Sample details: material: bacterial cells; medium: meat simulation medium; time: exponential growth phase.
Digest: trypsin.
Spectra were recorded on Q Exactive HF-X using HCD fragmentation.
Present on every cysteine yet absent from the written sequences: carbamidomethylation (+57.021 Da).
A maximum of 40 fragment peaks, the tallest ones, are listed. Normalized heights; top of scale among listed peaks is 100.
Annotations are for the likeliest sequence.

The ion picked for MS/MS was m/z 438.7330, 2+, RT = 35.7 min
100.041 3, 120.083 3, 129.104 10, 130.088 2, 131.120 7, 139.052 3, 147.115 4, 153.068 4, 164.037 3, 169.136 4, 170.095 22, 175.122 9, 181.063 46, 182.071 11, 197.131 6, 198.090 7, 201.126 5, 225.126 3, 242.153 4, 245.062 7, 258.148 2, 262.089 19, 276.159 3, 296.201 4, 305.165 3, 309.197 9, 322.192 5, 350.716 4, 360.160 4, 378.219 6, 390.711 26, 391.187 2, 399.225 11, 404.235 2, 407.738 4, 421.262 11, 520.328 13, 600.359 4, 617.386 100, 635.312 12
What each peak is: y1 +K (147.115) | y2 +E (276.159) | y3 +D (391.187) | y5 +PF (635.312) | b2 +LQ (242.153) | y1-18 (129.104) | y1-17 (130.088) | y2-18 (258.148) | b2-17 (225.126) | F immonium (120.083)
Sequences that fit:
  LQPFDEK, highly likely
PTMs: none | Formula: C40H61N9O13 | Intensity explained: 11% | Source protein: LuxR family transcriptional regulator (BTBSAS_20084, A0A1D2L200) | Position in protein: 105-111 | Species: Brochothrix thermosphacta | Precursor neutral mass: 875.451 Da